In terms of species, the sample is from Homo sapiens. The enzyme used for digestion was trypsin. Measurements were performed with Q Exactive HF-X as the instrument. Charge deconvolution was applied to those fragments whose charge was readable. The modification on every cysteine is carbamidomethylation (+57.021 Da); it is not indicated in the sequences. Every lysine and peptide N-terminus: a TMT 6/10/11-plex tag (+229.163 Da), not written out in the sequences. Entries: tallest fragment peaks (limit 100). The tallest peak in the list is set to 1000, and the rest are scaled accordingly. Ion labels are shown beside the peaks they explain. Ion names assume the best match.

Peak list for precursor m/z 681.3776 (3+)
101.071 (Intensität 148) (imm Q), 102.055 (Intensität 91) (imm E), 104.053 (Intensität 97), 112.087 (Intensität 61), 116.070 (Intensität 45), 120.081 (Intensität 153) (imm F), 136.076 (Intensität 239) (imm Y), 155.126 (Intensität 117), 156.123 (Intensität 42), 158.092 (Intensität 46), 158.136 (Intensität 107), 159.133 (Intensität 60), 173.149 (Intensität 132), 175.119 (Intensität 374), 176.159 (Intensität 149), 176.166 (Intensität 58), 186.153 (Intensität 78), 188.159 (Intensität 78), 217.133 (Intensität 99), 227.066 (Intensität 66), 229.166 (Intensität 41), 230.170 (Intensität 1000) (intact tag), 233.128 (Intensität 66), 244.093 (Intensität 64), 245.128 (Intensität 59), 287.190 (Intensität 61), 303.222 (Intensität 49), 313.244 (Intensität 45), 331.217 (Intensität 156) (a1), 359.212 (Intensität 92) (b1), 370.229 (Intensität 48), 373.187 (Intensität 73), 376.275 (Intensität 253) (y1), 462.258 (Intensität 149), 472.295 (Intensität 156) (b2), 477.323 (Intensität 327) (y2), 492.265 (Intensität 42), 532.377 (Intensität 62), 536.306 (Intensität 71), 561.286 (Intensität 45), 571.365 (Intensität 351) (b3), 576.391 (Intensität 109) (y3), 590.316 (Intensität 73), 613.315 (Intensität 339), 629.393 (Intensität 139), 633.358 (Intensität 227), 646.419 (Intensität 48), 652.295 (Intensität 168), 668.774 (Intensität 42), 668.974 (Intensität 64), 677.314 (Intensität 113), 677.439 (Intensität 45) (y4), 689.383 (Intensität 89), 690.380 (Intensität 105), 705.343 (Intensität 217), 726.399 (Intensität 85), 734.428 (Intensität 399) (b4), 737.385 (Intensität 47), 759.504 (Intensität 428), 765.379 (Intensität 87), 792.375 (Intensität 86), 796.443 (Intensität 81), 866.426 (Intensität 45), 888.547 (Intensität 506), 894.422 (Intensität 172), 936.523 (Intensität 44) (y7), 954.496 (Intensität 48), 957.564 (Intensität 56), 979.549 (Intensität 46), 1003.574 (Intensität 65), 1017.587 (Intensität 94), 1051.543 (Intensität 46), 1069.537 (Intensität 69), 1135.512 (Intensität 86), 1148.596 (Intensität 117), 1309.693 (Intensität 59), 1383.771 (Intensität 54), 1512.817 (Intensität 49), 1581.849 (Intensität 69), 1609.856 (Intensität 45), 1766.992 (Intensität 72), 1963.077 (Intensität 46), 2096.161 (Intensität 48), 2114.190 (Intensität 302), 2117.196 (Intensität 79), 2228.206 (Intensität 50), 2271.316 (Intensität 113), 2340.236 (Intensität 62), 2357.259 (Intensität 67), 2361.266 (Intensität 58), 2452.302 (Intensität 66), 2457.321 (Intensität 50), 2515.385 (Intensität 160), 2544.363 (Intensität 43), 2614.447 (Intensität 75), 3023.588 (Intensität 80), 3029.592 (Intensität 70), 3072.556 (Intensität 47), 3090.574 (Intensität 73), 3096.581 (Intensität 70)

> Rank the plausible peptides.
EIVYPFQGDSTVTK
ID confidence: confident
Alternative assignments: n/a